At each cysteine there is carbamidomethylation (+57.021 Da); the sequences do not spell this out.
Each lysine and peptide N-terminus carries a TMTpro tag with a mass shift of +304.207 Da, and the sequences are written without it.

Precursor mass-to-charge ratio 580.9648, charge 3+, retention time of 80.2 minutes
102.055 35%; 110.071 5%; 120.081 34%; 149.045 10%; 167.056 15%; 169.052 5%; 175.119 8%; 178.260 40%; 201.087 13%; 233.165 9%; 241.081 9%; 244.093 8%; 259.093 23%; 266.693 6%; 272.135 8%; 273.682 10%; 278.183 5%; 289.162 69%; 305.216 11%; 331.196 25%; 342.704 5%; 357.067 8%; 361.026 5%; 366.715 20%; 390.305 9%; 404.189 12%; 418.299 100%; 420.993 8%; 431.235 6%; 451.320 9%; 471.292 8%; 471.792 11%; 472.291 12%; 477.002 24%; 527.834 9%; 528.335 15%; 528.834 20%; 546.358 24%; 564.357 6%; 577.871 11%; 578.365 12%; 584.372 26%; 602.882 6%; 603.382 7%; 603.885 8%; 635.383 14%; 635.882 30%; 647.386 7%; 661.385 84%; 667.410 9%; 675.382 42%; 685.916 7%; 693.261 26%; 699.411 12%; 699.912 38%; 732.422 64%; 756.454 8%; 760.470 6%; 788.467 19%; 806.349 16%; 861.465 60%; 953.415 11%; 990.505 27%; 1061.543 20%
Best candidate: LPCIFICEN(deam)NR
Match confidence: 99%
Modifications: deamidation on N9
Elemental formula: C69[13C]7H122N18[15N]2O22S2
Mass error: +3.8 ppm
Explained intensity: 34%
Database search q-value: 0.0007
Fragment assignments:
immonium E 102.055
immonium F 120.081
y1 175.119
y2-NH3 272.135
y2 289.162
tag ion 305.216
a1 390.305
y3 404.189
b1 418.299
a3 647.386
b3 675.382
y5 693.261
a4 760.470
b4 788.467
y6 806.349
y7 953.415

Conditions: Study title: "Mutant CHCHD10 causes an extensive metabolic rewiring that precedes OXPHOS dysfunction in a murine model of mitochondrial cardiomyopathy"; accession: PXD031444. The sample was prepared from Mus musculus. Experimental condition: material: heart. Enzyme: trypsin. Spectra were recorded on Orbitrap Fusion Lumos using HCD fragmentation.